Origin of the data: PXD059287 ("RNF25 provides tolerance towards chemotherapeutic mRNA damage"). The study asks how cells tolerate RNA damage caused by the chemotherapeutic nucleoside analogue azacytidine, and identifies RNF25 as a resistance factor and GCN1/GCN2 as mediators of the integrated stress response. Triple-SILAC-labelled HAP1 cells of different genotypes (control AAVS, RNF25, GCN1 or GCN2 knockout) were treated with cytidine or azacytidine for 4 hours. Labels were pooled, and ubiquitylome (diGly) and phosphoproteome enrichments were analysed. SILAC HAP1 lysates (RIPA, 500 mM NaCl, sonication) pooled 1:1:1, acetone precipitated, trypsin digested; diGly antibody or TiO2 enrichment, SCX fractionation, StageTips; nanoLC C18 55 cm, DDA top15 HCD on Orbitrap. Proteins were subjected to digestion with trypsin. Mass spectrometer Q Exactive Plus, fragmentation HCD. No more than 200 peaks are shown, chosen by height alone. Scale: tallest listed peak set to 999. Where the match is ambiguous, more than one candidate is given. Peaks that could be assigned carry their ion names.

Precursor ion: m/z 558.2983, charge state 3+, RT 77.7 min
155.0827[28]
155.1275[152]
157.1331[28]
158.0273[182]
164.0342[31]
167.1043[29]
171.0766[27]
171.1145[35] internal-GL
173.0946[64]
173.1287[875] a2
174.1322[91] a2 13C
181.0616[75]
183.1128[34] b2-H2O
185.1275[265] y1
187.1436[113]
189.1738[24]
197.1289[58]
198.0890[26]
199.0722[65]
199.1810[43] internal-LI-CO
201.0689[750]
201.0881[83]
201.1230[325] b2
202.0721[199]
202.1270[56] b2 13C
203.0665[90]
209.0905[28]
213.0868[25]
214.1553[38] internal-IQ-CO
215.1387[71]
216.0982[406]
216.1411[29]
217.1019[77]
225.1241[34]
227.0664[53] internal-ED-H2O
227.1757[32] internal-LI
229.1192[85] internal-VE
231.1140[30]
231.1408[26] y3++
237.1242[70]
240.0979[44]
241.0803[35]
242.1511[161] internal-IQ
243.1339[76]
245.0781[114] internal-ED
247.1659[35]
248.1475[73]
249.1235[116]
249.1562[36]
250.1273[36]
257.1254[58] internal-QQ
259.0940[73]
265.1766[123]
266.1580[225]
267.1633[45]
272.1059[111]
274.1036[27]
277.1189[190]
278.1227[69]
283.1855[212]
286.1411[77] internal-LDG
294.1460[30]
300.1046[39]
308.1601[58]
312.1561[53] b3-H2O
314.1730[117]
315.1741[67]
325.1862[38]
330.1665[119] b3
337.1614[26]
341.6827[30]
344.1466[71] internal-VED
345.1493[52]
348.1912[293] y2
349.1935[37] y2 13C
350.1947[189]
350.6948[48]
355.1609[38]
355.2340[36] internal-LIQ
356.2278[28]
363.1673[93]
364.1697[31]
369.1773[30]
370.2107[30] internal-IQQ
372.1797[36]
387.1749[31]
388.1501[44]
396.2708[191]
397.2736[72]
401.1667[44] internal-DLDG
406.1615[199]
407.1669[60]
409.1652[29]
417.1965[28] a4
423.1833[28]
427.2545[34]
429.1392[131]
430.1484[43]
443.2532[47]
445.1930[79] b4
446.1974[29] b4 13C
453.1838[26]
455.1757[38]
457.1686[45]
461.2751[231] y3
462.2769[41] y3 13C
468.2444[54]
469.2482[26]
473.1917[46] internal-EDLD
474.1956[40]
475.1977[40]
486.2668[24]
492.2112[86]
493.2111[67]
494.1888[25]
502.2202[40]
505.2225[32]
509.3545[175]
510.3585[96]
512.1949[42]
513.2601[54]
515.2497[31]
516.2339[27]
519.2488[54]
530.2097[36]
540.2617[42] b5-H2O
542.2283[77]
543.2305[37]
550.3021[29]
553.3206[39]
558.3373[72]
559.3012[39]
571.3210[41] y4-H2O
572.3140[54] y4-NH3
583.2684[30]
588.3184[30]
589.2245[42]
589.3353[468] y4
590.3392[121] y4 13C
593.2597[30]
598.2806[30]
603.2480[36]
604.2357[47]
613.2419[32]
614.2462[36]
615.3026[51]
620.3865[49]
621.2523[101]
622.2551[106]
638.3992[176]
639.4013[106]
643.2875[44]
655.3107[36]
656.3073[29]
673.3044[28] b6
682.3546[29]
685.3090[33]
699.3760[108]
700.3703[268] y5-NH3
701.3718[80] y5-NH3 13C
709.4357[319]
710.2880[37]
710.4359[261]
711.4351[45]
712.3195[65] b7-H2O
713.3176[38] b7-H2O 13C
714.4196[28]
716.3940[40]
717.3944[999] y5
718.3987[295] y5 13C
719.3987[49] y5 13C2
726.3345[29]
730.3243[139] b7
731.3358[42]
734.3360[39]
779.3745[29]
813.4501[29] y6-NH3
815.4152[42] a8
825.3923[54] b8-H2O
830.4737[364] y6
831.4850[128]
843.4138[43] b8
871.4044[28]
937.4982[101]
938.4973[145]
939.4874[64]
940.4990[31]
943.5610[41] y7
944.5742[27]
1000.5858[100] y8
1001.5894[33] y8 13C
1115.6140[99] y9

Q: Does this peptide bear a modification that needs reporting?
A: Yes. Modification list: a heavy SILAC label on R14.

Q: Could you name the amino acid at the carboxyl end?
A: Arginine, symbol R.

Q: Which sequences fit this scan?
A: TVEDLDGLIQQIYR(+10.01) (99%)

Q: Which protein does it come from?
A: A-kinase anchor protein 8-like (AKAP8L, Q9ULX6), residues 449 to 462.

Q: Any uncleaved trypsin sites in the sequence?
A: No missed sites.

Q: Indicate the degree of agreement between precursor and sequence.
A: Expected m/z 558.2975; deviation +1.4 ppm.